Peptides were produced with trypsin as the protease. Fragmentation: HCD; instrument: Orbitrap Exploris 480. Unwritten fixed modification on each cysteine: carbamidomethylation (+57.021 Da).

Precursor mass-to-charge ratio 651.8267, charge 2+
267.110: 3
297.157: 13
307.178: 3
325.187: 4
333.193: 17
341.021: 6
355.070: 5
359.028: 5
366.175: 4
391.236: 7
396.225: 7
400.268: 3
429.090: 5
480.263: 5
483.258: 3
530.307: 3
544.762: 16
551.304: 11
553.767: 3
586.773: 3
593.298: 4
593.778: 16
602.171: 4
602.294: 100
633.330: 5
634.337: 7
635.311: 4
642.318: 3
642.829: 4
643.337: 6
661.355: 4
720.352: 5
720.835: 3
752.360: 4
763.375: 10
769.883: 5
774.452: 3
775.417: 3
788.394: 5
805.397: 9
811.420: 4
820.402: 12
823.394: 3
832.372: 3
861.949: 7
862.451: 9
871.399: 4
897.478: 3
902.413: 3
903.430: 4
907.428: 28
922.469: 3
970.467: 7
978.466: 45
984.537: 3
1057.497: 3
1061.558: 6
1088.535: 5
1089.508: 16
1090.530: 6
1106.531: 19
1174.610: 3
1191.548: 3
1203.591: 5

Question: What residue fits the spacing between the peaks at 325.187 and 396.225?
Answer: Gap of 71.038 observed, consistent with residue mass 71.037 for alanine (A).

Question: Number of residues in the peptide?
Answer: Length: 12 residues.

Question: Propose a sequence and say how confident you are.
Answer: VPQASGPDAFWK
Certainty: confident

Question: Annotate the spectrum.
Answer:
  297.157 internal PQA
  307.178 b3-H2O
  325.187 b3
  333.193 y2
  396.225 b4
  480.263 y3
  483.258 b5
  544.762 y10-H2O(2+)
  551.304 y4
  553.767 y10(2+)
  593.298 y11-H2O(2+)
  593.778 y11-NH3(2+)
  602.294 y11(2+)
  642.829 p-H2O(2+)
  752.360 b8
  763.375 y6
  805.397 b9-H2O
  820.402 y7
  823.394 b9
  907.428 y8
  970.467 b10
  978.466 y9
  1088.535 y10-H2O
  1089.508 y10-NH3
  1106.531 y10
  1203.591 y11

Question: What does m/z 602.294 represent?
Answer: What appears at m/z 602.294 is y11(2+), namely the last 11 residues (PQASGPDAFWK), charge 2+.

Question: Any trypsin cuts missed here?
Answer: It has none.

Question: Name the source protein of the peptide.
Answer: Polyketide synthase (MXAN_4527, Q1D3S8), residues 3375 to 3386.